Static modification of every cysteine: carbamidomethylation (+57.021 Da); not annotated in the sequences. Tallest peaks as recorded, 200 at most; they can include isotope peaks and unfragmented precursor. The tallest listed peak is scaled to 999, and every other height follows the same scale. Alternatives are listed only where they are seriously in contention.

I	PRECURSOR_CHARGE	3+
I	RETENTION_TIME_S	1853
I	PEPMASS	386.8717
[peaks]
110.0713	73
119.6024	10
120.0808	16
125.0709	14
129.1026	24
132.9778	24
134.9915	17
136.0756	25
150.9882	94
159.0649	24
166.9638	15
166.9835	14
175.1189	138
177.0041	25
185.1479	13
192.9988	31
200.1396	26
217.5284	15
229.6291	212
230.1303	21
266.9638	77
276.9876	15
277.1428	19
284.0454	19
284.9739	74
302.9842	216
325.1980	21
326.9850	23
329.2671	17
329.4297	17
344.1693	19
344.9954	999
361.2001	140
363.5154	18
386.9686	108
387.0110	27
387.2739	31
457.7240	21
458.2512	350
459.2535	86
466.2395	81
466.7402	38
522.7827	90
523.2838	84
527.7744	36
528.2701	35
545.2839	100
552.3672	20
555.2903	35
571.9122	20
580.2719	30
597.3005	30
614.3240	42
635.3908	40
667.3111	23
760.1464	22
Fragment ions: 175.12 is y1 +R, 361.20 is y2 +W, 458.25 is y3 +P, 229.63 is y3++, 545.28 is y4 +S, 466.24 is y7++ +RTE, 522.78 is y8++ +L, 614.32 is b5, 344.17 is y2-NH3, 457.72 is y7-NH3++, 597.30 is b5-NH3, 200.14 is a2, 230.13 is y3++ iso1, 459.25 is y3 iso1, 466.74 is y7++ iso1, 523.28 is y8++ iso1
Plausible peptides:
#1 NLRTESPWR: confident
Modified residues: none; Theoretical neutral mass: 1157.5942 Da; Error: -0.8 ppm; Matched intensity: 38%; Organism: Homo sapiens; Neutral mass: 1157.593 Da; Order not shown by the fragments: R3-E5

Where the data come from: The sample analysed here came from Homo sapiens. The protease used was trypsin. Ion dissociation was performed by HCD.